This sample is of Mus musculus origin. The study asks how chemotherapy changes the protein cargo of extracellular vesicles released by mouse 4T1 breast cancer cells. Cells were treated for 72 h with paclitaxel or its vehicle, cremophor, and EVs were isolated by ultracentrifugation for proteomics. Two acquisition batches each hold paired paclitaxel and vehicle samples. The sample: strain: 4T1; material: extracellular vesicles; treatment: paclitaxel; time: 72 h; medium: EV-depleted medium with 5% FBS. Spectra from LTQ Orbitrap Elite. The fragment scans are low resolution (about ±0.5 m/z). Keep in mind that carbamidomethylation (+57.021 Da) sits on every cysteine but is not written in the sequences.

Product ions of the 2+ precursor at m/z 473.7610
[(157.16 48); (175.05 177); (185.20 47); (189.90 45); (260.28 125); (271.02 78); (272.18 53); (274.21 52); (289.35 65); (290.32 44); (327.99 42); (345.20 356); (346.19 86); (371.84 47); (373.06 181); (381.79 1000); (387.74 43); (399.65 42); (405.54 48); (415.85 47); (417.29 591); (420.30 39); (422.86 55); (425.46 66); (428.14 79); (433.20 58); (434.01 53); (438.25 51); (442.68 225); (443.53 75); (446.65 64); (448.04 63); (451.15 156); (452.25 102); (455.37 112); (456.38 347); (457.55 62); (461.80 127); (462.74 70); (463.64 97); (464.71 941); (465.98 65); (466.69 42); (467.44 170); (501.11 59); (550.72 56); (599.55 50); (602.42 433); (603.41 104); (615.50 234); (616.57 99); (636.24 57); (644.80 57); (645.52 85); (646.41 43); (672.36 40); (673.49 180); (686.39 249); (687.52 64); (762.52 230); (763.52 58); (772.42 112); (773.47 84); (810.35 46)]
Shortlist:
1. LACKEAVR (confident, 99%)
Modified residues: only the fixed ones | Chemical formula: C39H71N13O12S | Mass error: +0.9 ppm | Backbone bonds with an ion: 5 of 7 | Protein match: T-complex protein 1 subunit alpha (Tcp1, P11983) | Location: 123-130
Fragment matches: y1 at 175.05; b2 at 185.20; y2 at 274.21; y3 or b3 at 345.20; y6++ at 381.79; y7++ at 417.29; b4-H2O at 455.37; p-H2O++ at 464.71; y5 at 602.42; y5 M+1 at 603.41; b6 at 673.49; y6 at 762.52; y6 M+1 at 763.52; b7 at 772.42